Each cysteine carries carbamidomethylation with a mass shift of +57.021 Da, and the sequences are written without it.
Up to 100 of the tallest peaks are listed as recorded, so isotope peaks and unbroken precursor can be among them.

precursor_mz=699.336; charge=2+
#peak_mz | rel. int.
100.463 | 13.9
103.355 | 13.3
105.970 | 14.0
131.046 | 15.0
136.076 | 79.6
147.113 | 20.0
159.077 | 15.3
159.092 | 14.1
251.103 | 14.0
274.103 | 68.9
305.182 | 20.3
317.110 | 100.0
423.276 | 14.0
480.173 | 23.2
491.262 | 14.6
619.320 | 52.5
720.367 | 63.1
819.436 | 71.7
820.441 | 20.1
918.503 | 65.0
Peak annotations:
- 131.05: b1
- 136.08: immonium Y
- 147.11: y1
- 159.08: int. TG
- 159.09: immonium W
- 305.18: y3
- 317.11: b3
- 480.17: b4
- 491.26: y4
- 619.32: y6
- 720.37: y7
- 819.44: y8
- 820.44: y8 13C
- 918.50: y9
ID: [Carbamyl]-SADYVVTGAWSAK [tentative]
Measured neutral mass: 1396.657 Da

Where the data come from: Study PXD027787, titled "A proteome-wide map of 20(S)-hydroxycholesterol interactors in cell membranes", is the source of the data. Sample source (organism): Mus musculus. A biotinylated, photoreactive chemoproteomics probe mimicking the osteogenic oxysterol 20(S)-hydroxycholesterol was used to map its protein interactors in membranes of living mouse fibroblasts. Probe pulldowns with competition by 20(S)-hydroxycholesterol and related sterols were quantified by TMT multiplexing or label-free analysis. The sample: strain: NIH3T3; material: cell lysate; extract: biotinylated 20(S)-hydroxycholesterol probe pulldown. Protease for the digest: trypsin. Note that fragmentation was by HCD.